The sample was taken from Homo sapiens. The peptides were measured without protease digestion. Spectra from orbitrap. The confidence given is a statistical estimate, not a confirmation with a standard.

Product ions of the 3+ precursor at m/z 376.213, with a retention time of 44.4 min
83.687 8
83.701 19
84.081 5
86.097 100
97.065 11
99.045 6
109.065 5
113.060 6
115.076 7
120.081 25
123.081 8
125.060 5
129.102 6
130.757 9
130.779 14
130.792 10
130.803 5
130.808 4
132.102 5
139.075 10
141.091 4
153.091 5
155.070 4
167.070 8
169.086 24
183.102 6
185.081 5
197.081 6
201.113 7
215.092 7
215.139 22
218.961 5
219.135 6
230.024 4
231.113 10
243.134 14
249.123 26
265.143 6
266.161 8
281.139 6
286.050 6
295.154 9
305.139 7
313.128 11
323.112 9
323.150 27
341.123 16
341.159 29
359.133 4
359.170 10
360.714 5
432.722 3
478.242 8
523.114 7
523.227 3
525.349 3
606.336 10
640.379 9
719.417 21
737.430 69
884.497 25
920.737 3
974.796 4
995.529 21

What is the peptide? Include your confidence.
LEFPDHKKI
Assignment confidence: 0.99

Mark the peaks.
y1 132.102; y4 525.349; y5 640.379; y6 737.430; y7 884.497; b2 243.134; b8 995.529; y6-H2O 719.417; a2 215.139; int HK 266.161; int PDHK 478.242; int PDHKK 606.336; imm K-NH3 84.081; imm L/I 86.097; imm F 120.081